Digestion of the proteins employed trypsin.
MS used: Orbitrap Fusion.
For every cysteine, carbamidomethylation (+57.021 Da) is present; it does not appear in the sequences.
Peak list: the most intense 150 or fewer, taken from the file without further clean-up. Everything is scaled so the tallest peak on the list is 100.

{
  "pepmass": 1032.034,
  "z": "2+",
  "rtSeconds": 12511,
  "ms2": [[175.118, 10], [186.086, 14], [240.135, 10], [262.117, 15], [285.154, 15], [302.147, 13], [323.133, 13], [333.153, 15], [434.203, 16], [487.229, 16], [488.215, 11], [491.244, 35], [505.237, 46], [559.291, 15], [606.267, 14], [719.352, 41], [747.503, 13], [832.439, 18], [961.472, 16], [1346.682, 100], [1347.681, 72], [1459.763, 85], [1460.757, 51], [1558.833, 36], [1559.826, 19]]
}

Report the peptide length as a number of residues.
It has 19 residues.

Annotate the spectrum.
186.086 -> int NA, 262.117 -> int FN, 285.154 -> int NAV, 302.147 -> b3-H2O, 333.153 -> int FNA, 434.203 -> b4, 487.229 -> b5-H2O, 488.215 -> b5-NH3, 491.244 -> y4, 505.237 -> b5, 606.267 -> y5, 719.352 -> y6, 832.439 -> y7, 961.472 -> y8, 1346.682 -> y12, 1347.681 -> y12 isotope, 1459.763 -> y13, 1460.757 -> y13 isotope, 1558.833 -> y14, 1559.826 -> y14 isotope

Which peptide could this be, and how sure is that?
ATFNAVLGSLQELLDNETK, probability 99%

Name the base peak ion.
m/z 1346.682 is y12: the last 12 residues (GSLQELLDNETK), charge 1+.

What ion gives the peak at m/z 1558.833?
m/z 1558.833 is identified as y14, representing the last 14 residues (VLGSLQELLDNETK), charge 1+.